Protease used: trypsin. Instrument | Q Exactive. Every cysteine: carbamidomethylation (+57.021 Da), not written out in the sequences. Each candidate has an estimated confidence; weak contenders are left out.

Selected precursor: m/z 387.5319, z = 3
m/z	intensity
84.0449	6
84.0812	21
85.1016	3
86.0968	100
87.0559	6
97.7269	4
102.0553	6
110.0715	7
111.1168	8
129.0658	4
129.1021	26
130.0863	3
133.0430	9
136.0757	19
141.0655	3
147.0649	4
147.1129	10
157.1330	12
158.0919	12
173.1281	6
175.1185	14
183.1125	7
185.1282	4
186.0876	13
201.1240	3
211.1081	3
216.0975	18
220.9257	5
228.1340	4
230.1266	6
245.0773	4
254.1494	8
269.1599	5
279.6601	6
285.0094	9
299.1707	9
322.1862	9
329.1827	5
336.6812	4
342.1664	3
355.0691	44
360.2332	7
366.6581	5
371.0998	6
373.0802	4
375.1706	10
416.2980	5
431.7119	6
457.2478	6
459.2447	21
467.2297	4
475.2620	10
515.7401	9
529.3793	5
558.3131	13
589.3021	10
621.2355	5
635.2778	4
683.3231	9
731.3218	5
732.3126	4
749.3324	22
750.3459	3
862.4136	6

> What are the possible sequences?
INAICNN(deam)GRK (good, 95%)

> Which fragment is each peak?
84.08 -> immonium K-NH3 | 86.10 -> immonium L/I | 87.06 -> immonium N | 129.10 -> y1-H2O+ | 130.09 -> y1-NH3+ | 133.04 -> immonium C(cam) | 147.11 -> y1+ | 211.11 -> b2-NH3+ | 228.13 -> b2+ | 299.17 -> b3+ | 360.23 -> y3+ | 366.66 -> y6-NH3++ | 375.17 -> y6++ | 431.71 -> y7++ | 457.25 -> y4-H2O+ | 467.23 -> y8++ | 475.26 -> y4+ | 515.74 -> y9-NH3++ | 589.30 -> y5+ | 732.31 -> y6-NH3+ | 749.33 -> y6+ | 862.41 -> y7+

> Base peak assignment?
The signal at m/z 86.0968 corresponds to immonium L/I, namely the immonium ion of leucine or isoleucine.